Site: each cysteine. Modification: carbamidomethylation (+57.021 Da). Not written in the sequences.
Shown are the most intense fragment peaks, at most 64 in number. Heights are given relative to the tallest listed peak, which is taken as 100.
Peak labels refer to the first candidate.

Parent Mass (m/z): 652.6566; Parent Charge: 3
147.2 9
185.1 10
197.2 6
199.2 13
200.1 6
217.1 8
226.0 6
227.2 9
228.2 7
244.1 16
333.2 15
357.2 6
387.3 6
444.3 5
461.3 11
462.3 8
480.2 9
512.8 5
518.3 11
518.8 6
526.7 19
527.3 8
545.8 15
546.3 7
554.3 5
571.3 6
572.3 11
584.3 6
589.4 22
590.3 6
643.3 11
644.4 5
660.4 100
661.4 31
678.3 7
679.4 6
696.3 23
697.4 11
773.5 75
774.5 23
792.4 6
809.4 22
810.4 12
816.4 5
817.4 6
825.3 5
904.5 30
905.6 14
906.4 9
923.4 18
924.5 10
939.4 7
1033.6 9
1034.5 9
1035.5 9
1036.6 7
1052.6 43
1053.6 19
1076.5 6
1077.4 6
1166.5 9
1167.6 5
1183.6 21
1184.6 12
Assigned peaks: 147.2 (y1 +K), 333.2 (y3 +SV), 461.3 (y4 +Q), 589.4 (y5 +Q), 660.4 (y6 +A), 773.5 (y7 +I), 387.3 (y7++), 904.5 (y8 +M), 1033.6 (y9 +E), 480.2 (b4), 696.3 (b6 +SE), 809.4 (b7 +L), 923.4 (b8 +N), 1052.6 (b9 +E), 526.7 (b9++), 1183.6 (b10 +M), 571.3 (y5-H2O), 572.3 (y5-NH3), 643.3 (y6-NH3), 678.3 (b6-H2O), 792.4 (b7-NH3), 1166.5 (b10-NH3), 590.3 (y5 13C), 644.4 (y6-NH3 13C), 661.4 (y6 13C), 697.4 (b6 13C), 774.5 (y7 13C), 810.4 (b7 13C), 924.5 (b8 13C), 1053.6 (b9 13C), 1167.6 (b10-NH3 13C), 1184.6 (b10 13C)
Best match: LNHDSELNEMIAQQSVK
Confidence: very high, 99%
Modified residues: none | Molecular formula: C81H134N24O30S | Explained intensity: 71% | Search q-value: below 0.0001 | Protein match: Uncharacterized protein (Nmar_1041, A9A3K5) | Residues: 64-80 | Organism: Nitrosopumilus maritimus

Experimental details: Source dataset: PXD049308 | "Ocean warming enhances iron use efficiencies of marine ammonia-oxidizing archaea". The sample was taken from Nitrosopumilus maritimus SCM1. The sample: strain: SCM1; material: whole cells; medium: trace metal clean medium with 1 mM ammonia. The proteins underwent trypsin digestion. MS/MS acquired on Orbitrap Fusion. The fragment scans are low resolution (about ±0.5 m/z).